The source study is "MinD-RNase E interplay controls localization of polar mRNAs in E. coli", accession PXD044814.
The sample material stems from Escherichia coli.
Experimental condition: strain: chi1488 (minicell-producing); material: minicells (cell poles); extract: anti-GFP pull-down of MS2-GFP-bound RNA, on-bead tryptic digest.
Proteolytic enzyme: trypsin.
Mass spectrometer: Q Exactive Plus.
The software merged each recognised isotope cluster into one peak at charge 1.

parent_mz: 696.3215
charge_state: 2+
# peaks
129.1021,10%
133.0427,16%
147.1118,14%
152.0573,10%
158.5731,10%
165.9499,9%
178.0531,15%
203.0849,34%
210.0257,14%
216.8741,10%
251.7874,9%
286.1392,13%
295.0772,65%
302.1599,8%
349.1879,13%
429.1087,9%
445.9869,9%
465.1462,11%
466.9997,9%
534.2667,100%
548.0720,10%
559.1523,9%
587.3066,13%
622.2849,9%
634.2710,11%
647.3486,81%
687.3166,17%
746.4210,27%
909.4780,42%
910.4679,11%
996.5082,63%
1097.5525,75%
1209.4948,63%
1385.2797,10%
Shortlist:
- M(+15.99)M(+15.99)TSYVIGQAMK [99%]
Modifications: oxidation on M1 and oxidation on M2; Formula: C58H98N14O19S3; Calculated mass: 1390.6295 Da; Precursor mass error: -0.7 ppm; Intensity explained: 67%; Observed mass: 1390.628 Da; Residues the ladder does not order: G8-Q9, A10-M11
Fragment annotation: y1 +K 147.11, y3 +AM 349.19, y5 +GQ 534.27, y6 +I 647.35, y7 +V 746.42, y8 +Y 909.48, y9 +S 996.51, y10 +T 1097.55, b2 +M(+15.99)M(+15.99) 295.08, y1-H2O 129.10, b4-H2O 465.15, parent-H2O++ 687.32, int(AM) 203.08